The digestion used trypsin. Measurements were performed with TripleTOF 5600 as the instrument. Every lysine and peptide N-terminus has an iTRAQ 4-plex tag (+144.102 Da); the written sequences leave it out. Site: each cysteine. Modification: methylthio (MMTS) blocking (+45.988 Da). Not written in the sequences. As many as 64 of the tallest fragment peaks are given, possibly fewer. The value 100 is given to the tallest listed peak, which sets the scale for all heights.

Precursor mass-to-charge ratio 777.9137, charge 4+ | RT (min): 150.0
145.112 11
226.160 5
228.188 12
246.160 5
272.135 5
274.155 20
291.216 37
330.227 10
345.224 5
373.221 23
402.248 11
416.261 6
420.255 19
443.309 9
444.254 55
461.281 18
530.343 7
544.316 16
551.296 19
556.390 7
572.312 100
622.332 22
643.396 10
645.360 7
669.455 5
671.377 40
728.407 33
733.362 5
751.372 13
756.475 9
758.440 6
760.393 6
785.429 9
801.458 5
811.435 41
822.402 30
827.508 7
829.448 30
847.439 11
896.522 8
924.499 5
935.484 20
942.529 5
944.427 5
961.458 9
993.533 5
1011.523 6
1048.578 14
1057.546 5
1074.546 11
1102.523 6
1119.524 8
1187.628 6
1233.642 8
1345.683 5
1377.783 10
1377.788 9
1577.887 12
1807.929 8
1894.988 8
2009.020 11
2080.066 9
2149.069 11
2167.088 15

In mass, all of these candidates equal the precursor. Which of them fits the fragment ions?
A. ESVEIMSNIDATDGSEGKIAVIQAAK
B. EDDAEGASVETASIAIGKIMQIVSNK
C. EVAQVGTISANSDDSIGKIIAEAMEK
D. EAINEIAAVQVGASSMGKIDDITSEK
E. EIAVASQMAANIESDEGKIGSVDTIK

C
The counts of b and y ions that match are 2 for A, 2 for B, 22 for C, 4 for D and 2 for E.

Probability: 99%
Fragment ions: 246.16 = a1; 274.16 = b1; 291.22 = y1; 345.22 = a2; 373.22 = b2; 402.25 = y2-18; 416.26 = a3; 420.26 = y2; 443.31 = internal-IGK; 444.25 = b3; 544.32 = a4; 551.30 = y3; 556.39 = internal-IGKI; 572.31 = b4; 622.33 = y4; 671.38 = b5; 728.41 = b6; 733.36 = y5-18; 751.37 = y5; 801.46 = a7; 811.44 = b7-18; 822.40 = y6; 829.45 = b7; 935.48 = y7; 942.53 = b8; 1048.58 = y8; 1377.79 = y10; 1577.89 = y12; 1807.93 = y14; 1894.99 = y15; 2009.02 = y16; 2080.07 = y17; 2149.07 = y18-18; 2167.09 = y18